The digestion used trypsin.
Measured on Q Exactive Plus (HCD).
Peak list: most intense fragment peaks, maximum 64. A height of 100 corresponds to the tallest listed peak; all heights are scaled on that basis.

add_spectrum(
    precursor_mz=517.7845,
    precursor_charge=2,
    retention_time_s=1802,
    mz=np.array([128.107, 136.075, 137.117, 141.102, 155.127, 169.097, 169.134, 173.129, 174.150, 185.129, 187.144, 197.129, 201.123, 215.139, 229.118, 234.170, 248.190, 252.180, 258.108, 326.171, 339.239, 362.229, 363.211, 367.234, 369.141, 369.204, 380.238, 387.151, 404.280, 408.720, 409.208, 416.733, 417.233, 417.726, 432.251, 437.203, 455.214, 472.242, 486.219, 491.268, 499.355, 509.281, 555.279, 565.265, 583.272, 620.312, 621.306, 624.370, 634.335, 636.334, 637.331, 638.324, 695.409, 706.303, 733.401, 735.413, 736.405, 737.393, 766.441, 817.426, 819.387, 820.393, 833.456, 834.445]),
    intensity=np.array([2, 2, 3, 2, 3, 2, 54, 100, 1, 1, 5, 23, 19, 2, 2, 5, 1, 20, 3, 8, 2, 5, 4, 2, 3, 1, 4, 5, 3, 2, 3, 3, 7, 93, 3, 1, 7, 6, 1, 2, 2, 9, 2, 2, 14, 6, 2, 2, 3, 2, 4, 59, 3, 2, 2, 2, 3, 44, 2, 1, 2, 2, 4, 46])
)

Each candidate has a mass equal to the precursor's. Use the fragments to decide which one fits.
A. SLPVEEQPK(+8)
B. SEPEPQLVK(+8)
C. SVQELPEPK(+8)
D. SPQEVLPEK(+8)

Choice A (SLPVEEQPK(+8)). The counts of b and y ions that match are 10 for A, 1 for B, 2 for C and 1 for D.

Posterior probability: 0.99
Assignments: [(173.13, "a2"), (417.73, "y7^2"), (638.32, "y5"), (169.13, "int(PV-CO)"), (834.45, "y7"), (737.39, "y6"), (197.13, "int(PV)"), (252.18, "y2"), (201.12, "b2"), (583.27, "int(PVEEQ)"), (509.28, "y4"), (326.17, "int(PVE)"), (455.21, "int(PVEE)"), (620.31, "y5-H2O"), (362.23, "y3-H2O"), (387.15, "int(EEQ)"), (234.17, "y2-H2O"), (363.21, "y3-NH3"), (380.24, "y3"), (409.21, "y7-NH3^2"), (369.14, "int(EEQ-H2O)"), (137.12, "y1-H2O"), (155.13, "y1"), (258.11, "int(EQ)"), (229.12, "int(VE)"), (491.27, "y4-H2O"), (408.72, "y7-H2O^2"), (817.43, "y7-NH3"), (486.22, "int(VEEQ)"), (369.20, "y6^2")]